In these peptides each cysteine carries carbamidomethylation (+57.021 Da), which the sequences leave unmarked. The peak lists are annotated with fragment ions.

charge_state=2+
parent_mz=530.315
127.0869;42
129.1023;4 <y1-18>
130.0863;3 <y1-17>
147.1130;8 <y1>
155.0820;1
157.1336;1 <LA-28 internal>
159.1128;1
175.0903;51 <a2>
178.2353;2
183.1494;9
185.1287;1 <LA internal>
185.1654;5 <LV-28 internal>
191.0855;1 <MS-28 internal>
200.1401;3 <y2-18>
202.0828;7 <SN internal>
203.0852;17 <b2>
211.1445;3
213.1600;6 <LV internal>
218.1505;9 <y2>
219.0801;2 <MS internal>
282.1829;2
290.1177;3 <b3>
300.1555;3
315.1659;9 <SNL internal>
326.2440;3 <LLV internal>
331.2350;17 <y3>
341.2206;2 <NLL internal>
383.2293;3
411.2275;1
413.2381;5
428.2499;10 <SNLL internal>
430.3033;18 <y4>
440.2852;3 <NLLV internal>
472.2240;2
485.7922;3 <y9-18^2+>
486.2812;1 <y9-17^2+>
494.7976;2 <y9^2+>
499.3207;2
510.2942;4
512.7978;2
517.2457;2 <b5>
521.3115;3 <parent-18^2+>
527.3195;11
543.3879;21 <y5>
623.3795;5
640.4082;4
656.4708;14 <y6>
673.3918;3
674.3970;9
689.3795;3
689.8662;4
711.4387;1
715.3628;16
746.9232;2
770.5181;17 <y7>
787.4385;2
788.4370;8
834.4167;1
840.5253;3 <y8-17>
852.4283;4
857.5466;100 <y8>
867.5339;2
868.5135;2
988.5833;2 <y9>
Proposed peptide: AMSNLLVLAK (high, 99%)
Calculated monoisotopic mass: 1058.6158 Da | Bond coverage: 9 of 9 | Precursor neutral mass: 1058.615 Da | Order not shown by the fragments: none

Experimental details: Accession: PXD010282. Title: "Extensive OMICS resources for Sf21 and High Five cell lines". The study covers Spodoptera frugiperda and Trichoplusia ni. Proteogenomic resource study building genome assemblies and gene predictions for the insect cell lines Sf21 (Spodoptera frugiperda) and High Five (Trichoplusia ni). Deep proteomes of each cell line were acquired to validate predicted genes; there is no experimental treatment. Experimental condition: strain: High Five; material: cells; extract: tryptic peptides, high pH reversed-phase prefractionated; method: MaxQuant Andromeda peak list, HCD FTMS. The protein sample was treated with trypsin for digestion. Fragment m/z values are singly charged equivalents where a charge could be assigned, and as recorded otherwise.